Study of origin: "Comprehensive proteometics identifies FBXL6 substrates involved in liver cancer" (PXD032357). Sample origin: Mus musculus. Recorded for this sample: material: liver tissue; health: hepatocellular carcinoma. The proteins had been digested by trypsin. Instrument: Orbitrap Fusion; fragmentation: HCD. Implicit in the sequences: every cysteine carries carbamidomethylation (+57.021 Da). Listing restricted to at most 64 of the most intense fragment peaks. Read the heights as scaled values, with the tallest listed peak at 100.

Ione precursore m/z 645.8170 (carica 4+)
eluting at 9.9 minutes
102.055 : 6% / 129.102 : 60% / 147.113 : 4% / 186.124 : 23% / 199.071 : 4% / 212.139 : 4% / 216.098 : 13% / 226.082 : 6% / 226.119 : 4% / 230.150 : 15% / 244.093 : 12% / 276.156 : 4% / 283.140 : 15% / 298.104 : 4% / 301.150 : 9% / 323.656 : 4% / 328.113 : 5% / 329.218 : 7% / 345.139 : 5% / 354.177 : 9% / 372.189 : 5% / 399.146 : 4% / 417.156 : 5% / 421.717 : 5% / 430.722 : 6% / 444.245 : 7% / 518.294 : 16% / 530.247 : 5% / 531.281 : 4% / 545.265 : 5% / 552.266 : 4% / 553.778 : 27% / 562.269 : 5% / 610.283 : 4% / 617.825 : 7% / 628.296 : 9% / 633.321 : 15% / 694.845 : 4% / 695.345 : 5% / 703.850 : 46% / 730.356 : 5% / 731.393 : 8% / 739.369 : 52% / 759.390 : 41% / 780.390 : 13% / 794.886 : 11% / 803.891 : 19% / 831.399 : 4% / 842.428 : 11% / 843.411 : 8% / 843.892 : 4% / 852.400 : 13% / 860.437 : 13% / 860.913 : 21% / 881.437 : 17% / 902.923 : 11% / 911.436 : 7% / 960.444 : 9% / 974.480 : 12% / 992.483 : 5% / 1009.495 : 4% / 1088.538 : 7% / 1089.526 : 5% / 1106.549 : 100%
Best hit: TKVDSDITNEADGKPQTFDK(gg)EK
Posterior probability: 99%
PTMs: a diglycine remnant of ubiquitin on K20 | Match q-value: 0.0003 | Taxon: Mus musculus | Measured neutral mass: 2579.239 Da | Order not shown by the fragments: T1-K2, D12-G13
Ion assignments:
* 102.06 = imm(E)
* 129.10 = y1-H2O
* 147.11 = y1
* 186.12 = int GK
* 212.14 = b2-H2O
* 216.10 = int TN
* 226.08 = int NE-H2O
* 226.12 = int PQ
* 230.15 = b2
* 244.09 = int NE
* 276.16 = y2
* 301.15 = int DGK
* 323.66 = b6++
* 329.22 = b3
* 345.14 = int TNE
* 354.18 = int K(gg)E-H2O
* 372.19 = int K(gg)E
* 421.72 = b8-H2O++
* 430.72 = b8++
* 444.25 = b4
* 518.29 = y3
* 531.28 = b5
* 545.27 = y8-NH3++
* 552.27 = b10++
* 553.78 = y8++
* 617.83 = y9++
* 628.30 = b6-H2O
* 633.32 = y4
* 694.85 = y11-H2O++
* 695.35 = y11-H2O++ M+1
* 703.85 = y11++
* 731.39 = a7
* 739.37 = y12++
* 759.39 = b7
* 780.39 = y5
* 794.89 = y13-H2O++
* 803.89 = y13++
* 831.40 = int PQTFDK(gg)
* 842.43 = b8-H2O
* 843.41 = b8-NH3
* 852.40 = y14-NH3++
* 860.44 = b8
* 860.91 = y14++
* 881.44 = y6
* 902.92 = y15-NH3++
* 911.44 = y15++
* 974.48 = b9
* 1009.50 = y7
* 1088.54 = y8-H2O
* 1089.53 = y8-NH3
* 1106.55 = y8